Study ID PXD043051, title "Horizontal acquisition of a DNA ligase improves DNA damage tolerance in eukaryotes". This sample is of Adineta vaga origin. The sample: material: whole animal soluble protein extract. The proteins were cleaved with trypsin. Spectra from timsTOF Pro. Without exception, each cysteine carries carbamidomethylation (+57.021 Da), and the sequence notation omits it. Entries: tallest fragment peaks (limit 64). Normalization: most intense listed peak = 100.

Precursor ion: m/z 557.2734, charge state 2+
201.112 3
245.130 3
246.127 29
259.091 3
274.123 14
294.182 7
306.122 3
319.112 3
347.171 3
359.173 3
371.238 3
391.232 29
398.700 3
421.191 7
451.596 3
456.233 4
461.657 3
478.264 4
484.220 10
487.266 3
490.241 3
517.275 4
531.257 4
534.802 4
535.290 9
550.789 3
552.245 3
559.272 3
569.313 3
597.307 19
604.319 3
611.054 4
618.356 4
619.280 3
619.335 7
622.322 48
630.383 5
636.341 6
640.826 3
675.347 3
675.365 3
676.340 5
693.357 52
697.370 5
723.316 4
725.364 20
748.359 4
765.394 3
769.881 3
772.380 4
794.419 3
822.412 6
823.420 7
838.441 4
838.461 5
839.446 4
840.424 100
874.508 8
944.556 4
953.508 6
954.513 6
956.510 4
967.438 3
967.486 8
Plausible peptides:
  CIFASGSPFK	0.99
Modified residues: only the fixed ones; Precursor mass error: -0.2 ppm; Explained intensity: 62%; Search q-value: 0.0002
Assignments:
201.112 3 n/a
245.130 3 internal PF
246.127 29 a2
259.091 3 n/a
274.123 14 b2
294.182 7 y2
306.122 3 n/a
319.112 3 n/a
347.171 3 n/a
359.173 3 n/a
371.238 3 n/a
391.232 29 y3
398.700 3 n/a
421.191 7 b3
451.596 3 n/a
456.233 4 n/a
461.657 3 n/a
478.264 4 y4
484.220 10 n/a
487.266 3 n/a
490.241 3 n/a
517.275 4 y5-H2O
531.257 4 n/a
534.802 4 n/a
535.290 9 y5
550.789 3 n/a
552.245 3 n/a
559.272 3 n/a
569.313 3 n/a
597.307 19 n/a
604.319 3 y6-H2O
611.054 4 n/a
618.356 4 n/a
619.280 3 n/a
619.335 7 n/a
622.322 48 y6
630.383 5 n/a
636.341 6 n/a
640.826 3 n/a
675.347 3 y7-H2O
675.365 3 n/a
676.340 5 y7-NH3
693.357 52 y7
697.370 5 n/a
723.316 4 b7
725.364 20 n/a
748.359 4 n/a
765.394 3 n/a
769.881 3 n/a
772.380 4 n/a
794.419 3 n/a
822.412 6 y8-H2O
823.420 7 n/a
838.441 4 n/a
838.461 5 n/a
839.446 4 n/a
840.424 100 y8
874.508 8 n/a
944.556 4 n/a
953.508 6 y9
954.513 6 y9 isotope
956.510 4 n/a
967.438 3 b9
967.486 8 n/a